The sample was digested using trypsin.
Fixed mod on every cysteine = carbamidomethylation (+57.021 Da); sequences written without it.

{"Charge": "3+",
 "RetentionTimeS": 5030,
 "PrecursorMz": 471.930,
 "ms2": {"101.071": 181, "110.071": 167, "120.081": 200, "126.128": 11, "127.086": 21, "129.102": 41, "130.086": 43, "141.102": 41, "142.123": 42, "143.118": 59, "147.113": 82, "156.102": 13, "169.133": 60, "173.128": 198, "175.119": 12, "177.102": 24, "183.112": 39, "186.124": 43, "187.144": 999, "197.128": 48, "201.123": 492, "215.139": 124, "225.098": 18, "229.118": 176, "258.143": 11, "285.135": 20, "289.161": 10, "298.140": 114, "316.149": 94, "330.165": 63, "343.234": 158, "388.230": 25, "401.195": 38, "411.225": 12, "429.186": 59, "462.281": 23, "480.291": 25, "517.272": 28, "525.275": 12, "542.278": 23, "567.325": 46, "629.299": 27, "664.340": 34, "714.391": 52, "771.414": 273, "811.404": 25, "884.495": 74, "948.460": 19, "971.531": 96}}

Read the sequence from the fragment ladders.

In neutral form, the 3+ precursor at m/z 471.930 has a mass of 1412.768 Da.

The y ions, taken from the C-terminus, build up from water plus a proton (19.018):
y1 147.113: +128.095 = K
y3 343.234: +196.121 = a gap, perhaps P + V
y4 480.291: +137.057 = H
y5 567.325: +87.034 = S
y6 714.391: +147.066 = F
y7 771.414: +57.023 = G
y8 884.495: +113.081 = L/I
y9 971.531: +87.036 = S
Taking the last y ion from MH+ leaves 442.24 = a stretch of undetermined residues

b ladder (N-terminus first), start = proton (1.007):
b2 215.139: +214.132 = a gap, perhaps L/I + T
b3 330.165: +115.026 = D

Between the cleavages of b 330.165 and y 971.531, by the precursor mass: 113.09 = L/I

That gives (214.132 Da)DLSLGFSH(196.121 Da)K; these steps do not settle the rest. Any L could be I.

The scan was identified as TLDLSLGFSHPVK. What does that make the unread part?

214.132: TL, 214.132 by calculation
196.121: PV, 196.121 by calculation
Peptide mass: 1412.766 Da (calculated).

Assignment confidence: firm
Fragment annotation: {"110.071": "Imm-H", "120.081": "Imm-F", "129.102": "y1-H2O+", "130.086": "y1-NH3+", "147.113": "y1+", "173.128": "int LS-CO", "183.112": "int LS-H2O", "187.144": "a2+", "197.128": "b2-H2O+", "201.123": "int LS", "215.139": "b2+", "225.098": "int SH", "229.118": "int LD", "258.143": "int SLG", "298.140": "int DLS-H2O", "316.149": "int DLS", "330.165": "b3+", "343.234": "y3+", "429.186": "int GFSH", "462.281": "y4-H2O+", "480.291": "y4+", "567.325": "y5+", "714.391": "y6+", "771.414": "y7+", "884.495": "y8+", "971.531": "y9+"}
Further peaks fit a co-eluting peptide: NVGDRPVQIGSHFHFFEVNR [z=5] - y1+ 175.119, y2+ 289.161, y3+ 388.230, y4+ 517.272, y5+ 664.340, y6+ 811.404